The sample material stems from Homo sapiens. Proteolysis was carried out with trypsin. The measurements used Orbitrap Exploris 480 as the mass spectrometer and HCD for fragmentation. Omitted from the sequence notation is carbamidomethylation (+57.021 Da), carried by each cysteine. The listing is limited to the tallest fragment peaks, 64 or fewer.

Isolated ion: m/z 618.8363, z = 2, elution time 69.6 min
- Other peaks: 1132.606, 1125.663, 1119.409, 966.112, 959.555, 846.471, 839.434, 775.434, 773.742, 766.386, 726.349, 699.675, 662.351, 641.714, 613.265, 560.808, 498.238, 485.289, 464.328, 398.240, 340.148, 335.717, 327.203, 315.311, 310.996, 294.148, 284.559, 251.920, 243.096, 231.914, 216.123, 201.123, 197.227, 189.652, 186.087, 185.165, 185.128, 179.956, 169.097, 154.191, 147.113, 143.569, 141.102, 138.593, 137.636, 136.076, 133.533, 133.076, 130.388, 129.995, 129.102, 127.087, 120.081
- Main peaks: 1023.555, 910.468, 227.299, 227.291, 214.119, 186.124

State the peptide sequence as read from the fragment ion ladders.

The 2+ precursor ion, m/z 618.8363, has neutral mass 1235.658 Da.

y ions in order from the C-terminus, measured from water plus a proton (19.018):
y1 147.113: +128.095 = K
y2 294.148: +147.035 = M(+15.99)
y4 498.238: +204.090 = possibly F + G (order not shown)
y5 613.265: +115.027 = D
y6 726.349: +113.084 = L/I
y7 839.434: +113.085 = L/I
y8 910.468: +71.034 = A
y9 1023.555: +113.087 = L/I
Gap from the last y ion to MH+: 213.11 = possibly G + R, or N + V (order not shown)

With a proton (1.007) as the starting point, the b ladder from the N-terminus reads:
b2 214.119: +213.112 = possibly G + R, or N + V (order not shown)
b3 327.203: +113.084 = L/I
b4 398.240: +71.037 = A

These steps get as far as <213.112>LALLD<204.090>M(ox)K, leaving the gaps open. L = Leu or Ile.

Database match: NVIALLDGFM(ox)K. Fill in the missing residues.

213.112 = NV (calculated 213.111)
204.090 = GF (calculated 204.090)
Its calculated mass is 1235.658 Da, and the precursor gives 1235.658.

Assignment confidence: very strong, 99%
Peak annotations:
ion	m/z
F immonium	120.081
y(1)-18	129.102
y(1)	147.113
internal-IA	185.128
a(2)	186.124
b(2)	214.119
y(2)	294.148
b(3)	327.203
b(4)	398.240
y(4)	498.238
y(5)	613.265
y(6)-64	662.351
y(6)	726.349
y(7)-64	775.434
y(7)	839.434
y(8)-64	846.471
y(8)	910.468
y(9)-64	959.555
y(9)	1023.555